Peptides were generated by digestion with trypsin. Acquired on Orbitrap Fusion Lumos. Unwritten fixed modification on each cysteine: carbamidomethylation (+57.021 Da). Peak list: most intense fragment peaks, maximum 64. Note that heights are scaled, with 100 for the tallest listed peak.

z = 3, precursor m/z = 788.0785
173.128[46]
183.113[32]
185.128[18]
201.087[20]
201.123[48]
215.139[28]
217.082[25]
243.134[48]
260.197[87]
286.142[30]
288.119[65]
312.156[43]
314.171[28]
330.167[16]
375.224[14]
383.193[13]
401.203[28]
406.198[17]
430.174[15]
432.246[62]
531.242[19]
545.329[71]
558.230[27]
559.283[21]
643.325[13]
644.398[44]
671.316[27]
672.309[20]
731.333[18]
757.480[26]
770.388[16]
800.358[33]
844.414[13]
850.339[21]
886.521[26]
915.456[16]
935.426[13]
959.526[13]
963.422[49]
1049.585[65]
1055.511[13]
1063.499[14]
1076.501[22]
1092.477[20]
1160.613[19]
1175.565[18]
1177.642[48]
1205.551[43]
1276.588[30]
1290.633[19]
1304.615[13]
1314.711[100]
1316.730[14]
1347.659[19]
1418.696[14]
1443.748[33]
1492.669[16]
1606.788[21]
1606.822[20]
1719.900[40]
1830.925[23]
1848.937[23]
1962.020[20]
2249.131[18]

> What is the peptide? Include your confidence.
LSEALELYEHQYEIVLGDLK, 0.99

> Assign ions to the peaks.
mz,ion
173.128,a2
183.113,b2-H2O
185.128,internal-AL
201.087,internal-EA
201.123,b2
215.139,internal-LE-CO
217.082,internal-SE
243.134,internal-LE
260.197,y2
286.142,internal-LGD
288.119,internal-SEA
312.156,b3-H2O
314.171,internal-EAL
330.167,b3
375.224,y3
383.193,b4-H2O
401.203,b4
406.198,internal-ELY
430.174,internal-YEH
432.246,y4
545.329,y5
558.230,internal-YEHQ
643.325,b6
644.398,y6
757.480,y7
886.521,y8
1049.585,y9
1160.613,y10-NH3
1177.642,y10
1314.711,y11
1443.748,y12
1606.822,y13
1719.900,y14
1830.925,y15-H2O
1848.937,y15
1962.020,y16
2249.131,y19

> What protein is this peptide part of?
Uncharacterized protein (g.16850, A0A1B6FCE2, Cuerna arida), residues 124 to 143.